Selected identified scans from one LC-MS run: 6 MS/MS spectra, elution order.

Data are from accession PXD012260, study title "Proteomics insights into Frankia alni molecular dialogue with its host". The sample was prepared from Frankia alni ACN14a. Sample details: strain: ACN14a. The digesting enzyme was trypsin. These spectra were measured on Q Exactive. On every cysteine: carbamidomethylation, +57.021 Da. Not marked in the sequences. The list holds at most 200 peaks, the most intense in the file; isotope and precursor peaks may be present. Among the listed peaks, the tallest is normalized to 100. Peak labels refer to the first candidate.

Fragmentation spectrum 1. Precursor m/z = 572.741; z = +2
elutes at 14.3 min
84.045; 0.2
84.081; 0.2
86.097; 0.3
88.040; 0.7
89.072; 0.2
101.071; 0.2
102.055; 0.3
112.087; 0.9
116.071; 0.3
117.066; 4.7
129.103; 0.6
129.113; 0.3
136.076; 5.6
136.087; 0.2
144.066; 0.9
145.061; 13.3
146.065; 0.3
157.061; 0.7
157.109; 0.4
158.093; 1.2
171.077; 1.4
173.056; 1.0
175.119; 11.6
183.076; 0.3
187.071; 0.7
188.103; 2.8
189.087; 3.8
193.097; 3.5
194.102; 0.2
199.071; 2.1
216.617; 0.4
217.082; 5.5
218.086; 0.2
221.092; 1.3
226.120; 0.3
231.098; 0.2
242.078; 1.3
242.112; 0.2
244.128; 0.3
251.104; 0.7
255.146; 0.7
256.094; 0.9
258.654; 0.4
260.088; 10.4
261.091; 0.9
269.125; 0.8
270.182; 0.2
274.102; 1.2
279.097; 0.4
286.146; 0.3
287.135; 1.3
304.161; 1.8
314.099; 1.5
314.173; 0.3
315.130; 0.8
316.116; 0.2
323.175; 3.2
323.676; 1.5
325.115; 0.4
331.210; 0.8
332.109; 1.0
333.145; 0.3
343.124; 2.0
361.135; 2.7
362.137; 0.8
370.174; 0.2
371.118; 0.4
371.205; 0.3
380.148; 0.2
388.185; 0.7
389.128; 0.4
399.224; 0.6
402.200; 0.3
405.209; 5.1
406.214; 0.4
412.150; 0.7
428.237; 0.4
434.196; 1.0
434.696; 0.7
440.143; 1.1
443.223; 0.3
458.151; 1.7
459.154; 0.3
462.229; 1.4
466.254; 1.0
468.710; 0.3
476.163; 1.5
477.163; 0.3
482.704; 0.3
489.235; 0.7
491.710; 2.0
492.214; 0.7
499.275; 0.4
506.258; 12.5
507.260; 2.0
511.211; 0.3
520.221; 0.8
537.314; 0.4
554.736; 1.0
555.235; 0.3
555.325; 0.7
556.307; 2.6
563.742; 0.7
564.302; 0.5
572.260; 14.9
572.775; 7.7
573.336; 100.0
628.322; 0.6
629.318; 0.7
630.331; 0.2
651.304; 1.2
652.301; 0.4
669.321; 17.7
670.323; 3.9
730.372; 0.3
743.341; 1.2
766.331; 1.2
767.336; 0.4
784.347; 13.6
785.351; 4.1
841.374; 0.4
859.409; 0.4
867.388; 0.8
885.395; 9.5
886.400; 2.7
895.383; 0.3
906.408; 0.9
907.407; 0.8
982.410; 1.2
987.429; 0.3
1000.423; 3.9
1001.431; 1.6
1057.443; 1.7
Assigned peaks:
y(5)	669.321
y(6)	784.347
b(2)	145.061
y(4)	506.258
y(1)	175.119
b(3)	260.088
y(7)	885.395
Imm-Y	136.076
internal DT	217.082
y(3)	405.209
a(2)	117.066
y(6)+i	785.351
y(5)+i	670.323
y(8)	1000.423
internal DT-28	189.087
y(7)+i	886.400
b(4)	361.135
internal DT-18	199.071
y(8)-18(2+)	491.710
y(4)+i	507.260
b(4)-18	343.124
y(2)	304.161
b(5)-18	458.151
y(9)	1057.443
y(8)+i	1001.431
internal DTD-18	314.099
b(5)	476.163
y(2)-17	287.135
b(3)-18	242.078
y(6)-18	766.331
y(1)-17	158.093
internal GDT	274.102
y(5)-18	651.304
y(8)-18	982.410
y(7)-18(2+)	434.196
internal GD	173.056
internal DTD	332.109
Imm-R-17	112.087
internal GDT-18	256.094
b(3)+i	261.091
y(9)-18(2+)	520.221
internal TDY-18	362.137
y(7)-18	867.388
precursor-18(2+)	563.742
y(3)-17	388.185
internal DY-28	251.104
y(8)-18(2+)+i	492.214
y(4)-17	489.235
y(7)-18(2+)+i	434.696
Imm-D	88.040
y(6)-18+i	767.336
y(3)+i	406.214
internal DY	279.097
internal GDTD	389.128
y(1)-18	157.109
Imm-E	102.055
b(5)+i	477.163
b(2)+i	146.065
b(5)-18+i	459.154
Imm-R	129.113
internal TDY	380.148
internal TE	231.098
Imm-E-18	84.045
internal DT+i	218.086
First choice: SGDTDYTTER
Estimated confidence: almost certain
PTMs: none
Measured neutral mass: 1143.467 Da
Residues the ladder does not order: none

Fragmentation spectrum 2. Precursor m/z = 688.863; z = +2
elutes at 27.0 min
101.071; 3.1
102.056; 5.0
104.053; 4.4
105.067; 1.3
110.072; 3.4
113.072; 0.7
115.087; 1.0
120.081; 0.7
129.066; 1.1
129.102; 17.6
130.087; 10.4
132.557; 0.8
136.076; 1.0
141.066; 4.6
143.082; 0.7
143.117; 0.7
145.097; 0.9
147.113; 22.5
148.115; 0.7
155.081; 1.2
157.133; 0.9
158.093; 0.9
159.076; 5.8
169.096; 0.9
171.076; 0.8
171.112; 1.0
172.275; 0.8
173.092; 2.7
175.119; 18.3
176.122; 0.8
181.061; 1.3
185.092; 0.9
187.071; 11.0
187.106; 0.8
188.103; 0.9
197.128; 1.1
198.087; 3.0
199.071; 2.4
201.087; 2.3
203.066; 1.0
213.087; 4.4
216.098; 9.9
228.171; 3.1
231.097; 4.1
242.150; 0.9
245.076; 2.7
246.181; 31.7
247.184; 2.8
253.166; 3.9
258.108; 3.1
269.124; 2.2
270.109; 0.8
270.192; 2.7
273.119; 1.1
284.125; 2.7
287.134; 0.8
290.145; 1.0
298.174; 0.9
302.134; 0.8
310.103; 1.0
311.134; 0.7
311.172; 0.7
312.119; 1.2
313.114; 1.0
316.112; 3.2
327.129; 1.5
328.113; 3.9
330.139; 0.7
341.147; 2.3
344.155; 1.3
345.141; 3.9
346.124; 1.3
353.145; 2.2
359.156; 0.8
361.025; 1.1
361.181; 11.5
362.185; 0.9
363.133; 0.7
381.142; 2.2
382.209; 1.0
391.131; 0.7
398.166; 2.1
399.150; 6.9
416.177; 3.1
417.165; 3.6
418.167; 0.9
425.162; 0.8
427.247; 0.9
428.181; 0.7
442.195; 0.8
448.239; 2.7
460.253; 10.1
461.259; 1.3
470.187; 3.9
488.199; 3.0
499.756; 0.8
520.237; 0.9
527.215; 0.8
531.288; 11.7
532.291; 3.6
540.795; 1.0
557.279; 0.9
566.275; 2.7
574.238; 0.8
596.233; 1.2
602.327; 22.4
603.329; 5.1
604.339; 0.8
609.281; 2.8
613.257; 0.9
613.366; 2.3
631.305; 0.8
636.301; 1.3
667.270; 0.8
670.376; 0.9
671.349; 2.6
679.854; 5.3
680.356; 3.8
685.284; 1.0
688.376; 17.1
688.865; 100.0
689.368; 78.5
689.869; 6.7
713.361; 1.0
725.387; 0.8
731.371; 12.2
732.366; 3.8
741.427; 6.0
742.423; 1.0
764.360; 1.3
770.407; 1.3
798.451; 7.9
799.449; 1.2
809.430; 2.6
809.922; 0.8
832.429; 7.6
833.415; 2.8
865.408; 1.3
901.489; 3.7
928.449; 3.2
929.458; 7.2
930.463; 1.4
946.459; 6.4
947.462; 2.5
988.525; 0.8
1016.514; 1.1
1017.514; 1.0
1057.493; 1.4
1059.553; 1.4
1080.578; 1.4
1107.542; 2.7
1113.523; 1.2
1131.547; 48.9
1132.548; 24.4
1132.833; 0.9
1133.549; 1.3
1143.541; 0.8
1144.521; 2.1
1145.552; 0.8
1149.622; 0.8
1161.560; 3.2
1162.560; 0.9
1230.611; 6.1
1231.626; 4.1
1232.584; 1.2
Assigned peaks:
precursor(2+)	688.865
precursor(2+)+i	689.368
b(11)	1131.547
y(2)	246.181
b(11)+i	1132.548
y(1)	147.113
y(1)-18	129.102
y(1)-17	130.087
b(8)	798.451
precursor(2+)+2i	689.869
b(12)	1230.611
b(7)	741.427
precursor-18(2+)	679.854
Imm-E	102.056
Imm-M	104.053
b(2)-17	253.166
precursor-18(2+)+i	680.356
y(2)-18	228.171
y(2)+i	247.184
internal SDV-18	284.125
b(11)(2+)	566.275
y(4)	448.239
y(11)	1107.542
b(2)	270.192
b(5)	613.366
y(6)	636.301
y(8)	764.360
y(9)	865.408
b(11)+2i	1133.549
b(8)+i	799.449
b(10)	1016.514
b(3)-17	382.209
b(10)+i	1017.514
a(10)	988.525
b(10)-18(2+)	499.756
internal TGAG	287.134
internal SDV	302.134
y(1)+i	148.115
First choice: LRELTGAGMSDVK
Estimated confidence: almost certain
PTMs: none
Measured neutral mass: 1375.711 Da
Residues the ladder does not order: L1-R2, E3-L4, G6-A7

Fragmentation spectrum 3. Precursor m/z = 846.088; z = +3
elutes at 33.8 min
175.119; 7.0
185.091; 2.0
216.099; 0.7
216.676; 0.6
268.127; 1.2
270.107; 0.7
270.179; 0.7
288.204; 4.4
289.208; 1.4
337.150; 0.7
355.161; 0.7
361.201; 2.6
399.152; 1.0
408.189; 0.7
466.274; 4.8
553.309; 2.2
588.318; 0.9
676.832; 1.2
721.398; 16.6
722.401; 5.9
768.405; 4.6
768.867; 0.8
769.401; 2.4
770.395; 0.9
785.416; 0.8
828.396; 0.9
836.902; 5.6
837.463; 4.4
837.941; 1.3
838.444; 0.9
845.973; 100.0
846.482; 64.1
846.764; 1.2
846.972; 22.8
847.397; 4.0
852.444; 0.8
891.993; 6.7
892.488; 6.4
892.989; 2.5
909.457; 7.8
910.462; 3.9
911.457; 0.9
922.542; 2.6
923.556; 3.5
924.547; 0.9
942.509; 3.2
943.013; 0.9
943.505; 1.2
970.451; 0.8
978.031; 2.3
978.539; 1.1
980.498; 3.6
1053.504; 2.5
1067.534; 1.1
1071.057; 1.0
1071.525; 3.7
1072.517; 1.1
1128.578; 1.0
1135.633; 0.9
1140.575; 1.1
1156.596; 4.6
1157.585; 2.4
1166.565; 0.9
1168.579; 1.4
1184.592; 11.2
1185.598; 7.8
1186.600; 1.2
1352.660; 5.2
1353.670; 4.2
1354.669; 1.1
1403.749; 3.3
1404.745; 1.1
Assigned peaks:
y(7)	721.398
b(12)	1184.592
b(12)+i	1185.598
y(9)	909.457
y(1)	175.119
y(7)+i	722.401
y(14)	1352.660
y(4)	466.274
a(12)	1156.596
y(14)+i	1353.670
y(9)+i	910.462
b(11)	1071.525
y(10)	980.498
y(7)(2+)	361.201
b(11)-18	1053.504
y(5)	553.309
internal PS	185.091
y(12)	1168.579
y(14)(2+)	676.832
b(12)+2i	1186.600
y(14)+2i	1354.669
y(11)	1067.534
b(12)-18	1166.565
b(10)	970.451
y(8)	852.444
b(3)	216.099
First choice: SAGPGVRDETTIPSTSAGMPASPPPR
Estimated confidence: almost certain
PTMs: none
Measured neutral mass: 2535.242 Da
Residues the ladder does not order: S1-G3, P4-T10, P13-S14, P20-A21

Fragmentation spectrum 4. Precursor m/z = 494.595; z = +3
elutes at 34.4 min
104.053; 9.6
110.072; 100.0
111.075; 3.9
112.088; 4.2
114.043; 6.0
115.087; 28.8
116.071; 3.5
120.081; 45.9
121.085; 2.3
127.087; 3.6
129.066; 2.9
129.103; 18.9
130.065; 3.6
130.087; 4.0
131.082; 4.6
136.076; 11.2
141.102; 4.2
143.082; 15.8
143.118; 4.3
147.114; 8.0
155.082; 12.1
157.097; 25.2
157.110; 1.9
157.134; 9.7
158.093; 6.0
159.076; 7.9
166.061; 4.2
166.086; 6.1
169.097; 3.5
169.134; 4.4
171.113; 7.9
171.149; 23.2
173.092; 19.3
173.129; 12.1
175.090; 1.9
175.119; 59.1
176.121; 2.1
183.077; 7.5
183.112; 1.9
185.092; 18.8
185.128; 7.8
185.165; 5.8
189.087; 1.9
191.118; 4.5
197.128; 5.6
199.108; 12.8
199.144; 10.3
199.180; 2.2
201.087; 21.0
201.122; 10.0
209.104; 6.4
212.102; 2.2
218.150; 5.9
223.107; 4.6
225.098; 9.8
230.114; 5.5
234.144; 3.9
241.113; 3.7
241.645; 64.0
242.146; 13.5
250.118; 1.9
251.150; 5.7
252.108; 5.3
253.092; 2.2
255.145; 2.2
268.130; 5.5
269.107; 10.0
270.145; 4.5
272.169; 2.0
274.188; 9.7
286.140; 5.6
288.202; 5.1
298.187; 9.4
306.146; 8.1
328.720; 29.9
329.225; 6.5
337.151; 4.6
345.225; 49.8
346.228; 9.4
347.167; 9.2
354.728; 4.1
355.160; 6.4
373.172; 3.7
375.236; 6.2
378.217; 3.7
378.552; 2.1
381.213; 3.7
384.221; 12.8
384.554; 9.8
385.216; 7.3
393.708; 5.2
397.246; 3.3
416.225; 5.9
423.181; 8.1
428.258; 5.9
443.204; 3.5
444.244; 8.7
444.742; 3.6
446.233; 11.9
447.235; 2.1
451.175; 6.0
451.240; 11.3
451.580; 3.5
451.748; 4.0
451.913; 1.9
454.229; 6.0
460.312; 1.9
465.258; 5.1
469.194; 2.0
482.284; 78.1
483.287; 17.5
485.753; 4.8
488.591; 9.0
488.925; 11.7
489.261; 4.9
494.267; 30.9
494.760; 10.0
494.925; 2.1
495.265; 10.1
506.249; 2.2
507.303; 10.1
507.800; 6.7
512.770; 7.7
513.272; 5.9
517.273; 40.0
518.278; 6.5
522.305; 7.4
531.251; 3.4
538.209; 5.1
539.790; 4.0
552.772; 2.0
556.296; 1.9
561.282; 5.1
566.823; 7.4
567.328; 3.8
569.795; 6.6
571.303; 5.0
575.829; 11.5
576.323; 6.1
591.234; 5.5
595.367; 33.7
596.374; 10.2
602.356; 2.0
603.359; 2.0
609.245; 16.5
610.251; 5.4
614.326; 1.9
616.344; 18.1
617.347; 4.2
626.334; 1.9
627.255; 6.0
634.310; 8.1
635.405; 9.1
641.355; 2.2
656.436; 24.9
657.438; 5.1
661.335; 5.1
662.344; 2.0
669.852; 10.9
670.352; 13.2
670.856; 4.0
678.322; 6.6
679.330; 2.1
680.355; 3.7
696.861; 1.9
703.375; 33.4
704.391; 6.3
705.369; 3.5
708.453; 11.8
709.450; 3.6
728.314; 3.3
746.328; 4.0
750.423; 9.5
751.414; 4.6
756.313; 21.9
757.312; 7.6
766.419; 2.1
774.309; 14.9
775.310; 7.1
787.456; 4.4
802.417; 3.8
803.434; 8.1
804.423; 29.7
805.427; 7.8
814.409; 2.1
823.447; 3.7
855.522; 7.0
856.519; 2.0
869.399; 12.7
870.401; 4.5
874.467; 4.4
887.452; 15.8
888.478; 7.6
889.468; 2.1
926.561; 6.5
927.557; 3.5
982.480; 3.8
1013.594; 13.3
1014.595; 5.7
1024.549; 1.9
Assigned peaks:
Imm-H	110.072
y(4)	482.284
y(4)(2+)	241.645
y(1)	175.119
y(3)	345.225
Imm-F	120.081
y(5)	595.367
b(7)-18	756.313
b(2)	201.087
a(2)	173.092
y(4)+i	483.287
b(6)-18	609.245
y(4)(2+)+i	242.146
y(9)	1013.594
y(10)(3+)	384.221
b(8)-18	869.399
y(6)	708.453
precursor-17(3+)	488.925
y(10)(2+)	575.829
y(5)+i	596.374
y(9)(2+)	507.303
internal MH	269.107
internal HS	225.098
y(10)(3+)+i	384.554
y(2)	274.188
Imm-M	104.053
y(3)+i	346.228
y(5)(2+)	298.187
precursor-18(3+)	488.591
internal SAF	306.146
internal AV	171.113
internal SA	159.076
b(7)-18+i	757.312
b(2)-18	183.077
y(10)-18(2+)	566.823
y(7)	855.522
y(9)(2+)+i	507.800
y(8)	926.561
internal HA	209.104
b(6)	627.255
b(4)-18	451.175
y(1)-17	158.093
internal LH	251.150
y(9)+i	1014.595
b(6)-18+i	610.251
b(5)-18	538.209
y(4)-17	465.258
precursor-17(3+)+i	489.261
internal SA-28	131.082
b(8)-18+i	870.401
internal AV-28	143.118
Imm-R-17	112.088
y(6)(2+)	354.728
Imm-H+i	111.075
b(9)-18	982.480
y(10)-18(2+)+i	567.328
internal MH-28	241.113
internal HSAF	443.204
y(12)(3+)	451.580
y(8)+i	927.557
Imm-F+i	121.085
y(11)(2+)	641.355
y(1)+i	176.121
y(7)+i	856.519
y(12)(3+)+i	451.913
y(1)-18	157.110
First choice: EAMHSAFLLHAVR
Estimated confidence: almost certain
PTMs: none
Measured neutral mass: 1480.763 Da
Residues the ladder does not order: none

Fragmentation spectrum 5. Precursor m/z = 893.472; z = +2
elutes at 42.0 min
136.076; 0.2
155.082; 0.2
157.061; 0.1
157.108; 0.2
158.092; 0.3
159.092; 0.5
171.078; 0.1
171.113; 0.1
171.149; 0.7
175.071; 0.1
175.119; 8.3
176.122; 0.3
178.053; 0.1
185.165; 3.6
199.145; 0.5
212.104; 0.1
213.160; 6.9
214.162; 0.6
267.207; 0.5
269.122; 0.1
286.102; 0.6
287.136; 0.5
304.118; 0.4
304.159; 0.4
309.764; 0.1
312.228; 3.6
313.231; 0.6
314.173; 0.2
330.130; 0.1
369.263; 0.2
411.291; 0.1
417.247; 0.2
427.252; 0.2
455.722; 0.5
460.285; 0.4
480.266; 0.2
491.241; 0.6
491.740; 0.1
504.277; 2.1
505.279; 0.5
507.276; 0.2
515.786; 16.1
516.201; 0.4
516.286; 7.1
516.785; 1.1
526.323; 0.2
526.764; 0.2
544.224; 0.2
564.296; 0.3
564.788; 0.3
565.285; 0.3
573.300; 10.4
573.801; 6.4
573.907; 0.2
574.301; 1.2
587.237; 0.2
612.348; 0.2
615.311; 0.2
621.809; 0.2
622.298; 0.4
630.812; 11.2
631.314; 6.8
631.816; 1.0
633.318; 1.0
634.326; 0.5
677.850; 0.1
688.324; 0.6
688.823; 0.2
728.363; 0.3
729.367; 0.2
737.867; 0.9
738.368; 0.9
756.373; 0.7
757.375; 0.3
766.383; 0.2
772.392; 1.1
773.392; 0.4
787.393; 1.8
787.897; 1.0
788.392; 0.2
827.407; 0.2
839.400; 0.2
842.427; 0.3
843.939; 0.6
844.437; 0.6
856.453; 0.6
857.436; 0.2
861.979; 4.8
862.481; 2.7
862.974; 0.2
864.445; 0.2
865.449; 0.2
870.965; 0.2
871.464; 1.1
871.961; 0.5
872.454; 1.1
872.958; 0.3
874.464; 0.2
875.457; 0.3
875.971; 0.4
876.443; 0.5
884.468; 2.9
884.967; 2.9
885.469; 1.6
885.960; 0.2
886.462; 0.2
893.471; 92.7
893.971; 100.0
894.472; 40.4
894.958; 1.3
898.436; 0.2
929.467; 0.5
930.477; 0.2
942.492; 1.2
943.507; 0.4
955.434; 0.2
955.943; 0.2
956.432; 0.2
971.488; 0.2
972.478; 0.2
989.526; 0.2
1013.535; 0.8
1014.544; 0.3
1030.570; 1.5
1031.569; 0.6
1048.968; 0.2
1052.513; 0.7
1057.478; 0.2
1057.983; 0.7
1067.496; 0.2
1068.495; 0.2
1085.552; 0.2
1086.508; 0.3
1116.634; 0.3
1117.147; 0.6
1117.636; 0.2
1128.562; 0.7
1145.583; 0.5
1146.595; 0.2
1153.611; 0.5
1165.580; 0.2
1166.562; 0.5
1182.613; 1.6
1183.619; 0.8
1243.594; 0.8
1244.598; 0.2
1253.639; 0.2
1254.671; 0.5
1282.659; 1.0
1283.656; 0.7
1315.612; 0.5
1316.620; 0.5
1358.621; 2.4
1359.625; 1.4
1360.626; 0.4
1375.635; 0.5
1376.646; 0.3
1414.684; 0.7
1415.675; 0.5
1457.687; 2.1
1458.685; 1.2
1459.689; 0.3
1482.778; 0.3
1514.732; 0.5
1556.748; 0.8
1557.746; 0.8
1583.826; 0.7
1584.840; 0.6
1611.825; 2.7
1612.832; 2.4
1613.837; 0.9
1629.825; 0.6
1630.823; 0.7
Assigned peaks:
precursor(2+)+i	893.971
precursor(2+)	893.471
precursor(2+)+2i	894.472
y(9)(2+)	515.786
y(11)(2+)	630.812
y(10)(2+)	573.300
y(1)	175.119
y(9)(2+)+i	516.286
b(2)	213.160
y(11)(2+)+i	631.314
y(10)(2+)+i	573.801
b(3)	312.228
a(2)	185.165
precursor-18(2+)+i	884.967
precursor-18(2+)	884.468
b(15)	1611.825
y(12)-17	1358.621
b(15)+i	1612.832
y(13)-17	1457.687
y(4)	504.277
y(14)(2+)	787.393
precursor-18(2+)+2i	885.469
y(9)	1030.570
y(12)-17+i	1359.625
y(10)(2+)+2i	574.301
y(13)-17+i	1458.685
y(8)-17	942.492
y(7)-17	871.464
y(9)(2+)+2i	516.785
y(6)-17	772.392
y(5)	633.318
y(11)(2+)+2i	631.816
y(14)(2+)+i	787.897
b(12)	1282.659
b(15)+2i	1613.837
y(13)(2+)	737.867
y(13)(2+)+i	738.368
y(14)-17	1556.748
y(14)-17+i	1557.746
y(9)-17	1013.535
y(11)-17	1243.594
y(10)-17	1128.562
b(12)+i	1283.656
b(7)	756.373
a(15)	1583.826
internal VV-28	171.149
y(15)(2+)+i	844.437
b(3)+i	313.231
a(15)+i	1584.840
y(15)(2+)	843.939
y(9)+i	1031.569
b(2)+i	214.162
y(12)(2+)	688.324
y(4)+i	505.279
y(5)+i	634.326
y(12)	1375.635
internal VV	199.145
b(11)	1153.611
a(12)	1254.671
y(10)	1145.583
y(2)-17	287.136
y(6)-17+i	773.392
y(12)-17+2i	1360.626
y(2)	304.159
y(11)-17(2+)	622.298
y(1)+i	176.122
b(7)+i	757.375
y(1)-17	158.092
b(14)	1482.778
y(10)-17(2+)	564.788
y(13)-17+2i	1459.689
y(10)-18(2+)	564.296
y(10)-17(2+)+i	565.285
y(9)-17+i	1014.544
y(12)+i	1376.646
y(11)-18(2+)	621.809
y(8)(2+)	480.266
y(11)-17+i	1244.598
y(5)-18	615.311
y(14)(2+)+2i	788.392
y(9)-17(2+)	507.276
y(12)(2+)+i	688.823
b(5)	526.323
b(8)	827.407
internal LVVD	427.252
internal VVD	314.173
y(3)	417.247
y(10)+i	1146.595
y(1)-18	157.108
b(4)	411.291
internal AV	171.113
internal VDD	330.130
First choice: VLVVDDDAAVRESLER
Estimated confidence: almost certain
PTMs: none
Measured neutral mass: 1784.929 Da
Residues the ladder does not order: A9-R11

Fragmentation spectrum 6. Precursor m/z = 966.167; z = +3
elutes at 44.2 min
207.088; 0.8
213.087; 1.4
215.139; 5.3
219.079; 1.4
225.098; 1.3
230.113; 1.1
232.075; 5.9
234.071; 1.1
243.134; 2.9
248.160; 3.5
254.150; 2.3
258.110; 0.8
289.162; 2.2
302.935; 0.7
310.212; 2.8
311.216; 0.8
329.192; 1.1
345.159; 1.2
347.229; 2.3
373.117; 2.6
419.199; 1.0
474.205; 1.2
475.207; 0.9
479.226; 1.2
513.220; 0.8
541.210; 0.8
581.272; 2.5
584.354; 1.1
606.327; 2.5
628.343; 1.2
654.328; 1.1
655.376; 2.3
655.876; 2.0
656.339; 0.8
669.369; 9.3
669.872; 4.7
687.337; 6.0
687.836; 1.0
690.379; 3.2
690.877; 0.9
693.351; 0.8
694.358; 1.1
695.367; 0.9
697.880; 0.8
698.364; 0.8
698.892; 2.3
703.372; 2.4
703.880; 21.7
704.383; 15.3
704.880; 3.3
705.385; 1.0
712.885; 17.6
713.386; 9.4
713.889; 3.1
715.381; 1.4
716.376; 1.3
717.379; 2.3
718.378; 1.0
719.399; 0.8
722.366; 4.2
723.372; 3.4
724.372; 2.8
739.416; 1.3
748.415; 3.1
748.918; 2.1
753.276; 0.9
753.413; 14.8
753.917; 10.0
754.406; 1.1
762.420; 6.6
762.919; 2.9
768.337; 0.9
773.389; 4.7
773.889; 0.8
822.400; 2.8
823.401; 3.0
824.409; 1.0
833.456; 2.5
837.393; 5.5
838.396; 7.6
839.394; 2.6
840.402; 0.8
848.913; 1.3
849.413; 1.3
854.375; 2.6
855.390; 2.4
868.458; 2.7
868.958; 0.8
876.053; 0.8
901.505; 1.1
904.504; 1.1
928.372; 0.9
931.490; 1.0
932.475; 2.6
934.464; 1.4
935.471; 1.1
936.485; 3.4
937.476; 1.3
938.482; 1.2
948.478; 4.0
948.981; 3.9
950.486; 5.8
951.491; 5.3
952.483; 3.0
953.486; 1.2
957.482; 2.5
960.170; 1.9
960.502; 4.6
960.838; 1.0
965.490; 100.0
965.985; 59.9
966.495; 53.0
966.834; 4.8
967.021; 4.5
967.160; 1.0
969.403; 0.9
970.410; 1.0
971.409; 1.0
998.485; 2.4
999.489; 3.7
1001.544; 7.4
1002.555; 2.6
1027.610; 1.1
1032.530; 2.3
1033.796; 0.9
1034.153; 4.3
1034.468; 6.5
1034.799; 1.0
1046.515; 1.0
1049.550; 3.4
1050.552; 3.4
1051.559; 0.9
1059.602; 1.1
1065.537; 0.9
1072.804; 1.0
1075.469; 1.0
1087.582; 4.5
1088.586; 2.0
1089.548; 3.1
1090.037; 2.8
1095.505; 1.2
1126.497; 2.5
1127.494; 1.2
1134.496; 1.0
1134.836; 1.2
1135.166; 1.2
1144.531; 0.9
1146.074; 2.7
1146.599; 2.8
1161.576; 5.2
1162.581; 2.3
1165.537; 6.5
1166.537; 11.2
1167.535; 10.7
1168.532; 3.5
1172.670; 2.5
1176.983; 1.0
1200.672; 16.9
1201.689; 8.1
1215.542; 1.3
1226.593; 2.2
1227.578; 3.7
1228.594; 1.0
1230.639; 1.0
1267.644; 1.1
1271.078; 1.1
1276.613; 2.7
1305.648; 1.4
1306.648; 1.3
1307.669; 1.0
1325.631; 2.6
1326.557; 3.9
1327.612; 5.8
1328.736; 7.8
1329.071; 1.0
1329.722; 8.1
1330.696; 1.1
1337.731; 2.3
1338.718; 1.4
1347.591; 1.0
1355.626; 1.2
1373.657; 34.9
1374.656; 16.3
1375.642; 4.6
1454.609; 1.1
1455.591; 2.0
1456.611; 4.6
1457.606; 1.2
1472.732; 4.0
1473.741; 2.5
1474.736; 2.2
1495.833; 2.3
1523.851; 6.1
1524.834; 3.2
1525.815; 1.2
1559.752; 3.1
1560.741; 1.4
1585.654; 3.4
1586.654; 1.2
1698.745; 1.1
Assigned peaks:
y(13)	1373.657
b(14)-18(2+)	703.880
b(14)(2+)	712.885
b(12)	1200.672
y(13)+i	1374.656
b(14)-18(2+)+i	704.383
b(15)-18(2+)	753.413
b(15)-18(2+)+i	753.917
b(14)(2+)+i	713.386
b(13)(2+)	669.369
y(10)	1001.544
b(15)(2+)	762.420
b(15)	1523.851
y(13)(2+)	687.337
y(4)-17(2+)	215.139
y(11)	1161.576
b(13)(2+)+i	669.872
precursor-17(3+)	960.502
b(11)	1087.582
y(14)	1472.732
b(18)(2+)	948.478
b(18)(2+)+i	948.981
y(2)	248.160
b(14)-18(2+)+2i	704.880
y(15)	1559.752
b(22)(2+)	1089.548
b(14)(2+)+2i	713.889
b(15)(2+)+i	762.919
y(12)	1276.613
b(17)(2+)	868.458
b(23)(2+)	1146.074
y(10)+i	1002.555
internal PDC	373.117
y(5)	606.327
y(8)	833.456
y(14)+i	1473.741
b(13)	1337.731
a(15)	1495.833
b(20)(2+)	1032.530
y(3)	347.229
y(11)+i	1162.581
y(23)-17(2+)	1226.593
y(14)+2i	1474.736
b(11)+i	1088.586
precursor-18(3+)	960.170
internal PD	213.087
y(16)(2+)	848.913
y(16)(2+)+i	849.413
internal HS	225.098
y(13)-18	1355.626
b(6)	584.354
y(9)	904.504
precursor-17(3+)+i	960.838
y(13)(2+)+i	687.836
b(14)-18(2+)+3i	705.385
internal PDCPA	541.210
internal HS-18	207.088
b(17)(2+)+i	868.958
First choice: VGALSRPYGSVLHSVPDCPAGGICVVTK
Estimated confidence: almost certain
PTMs: only the fixed ones
Measured neutral mass: 2895.479 Da
Residues the ladder does not order: V1-R6, P7-V11, C24-V25, T27-K28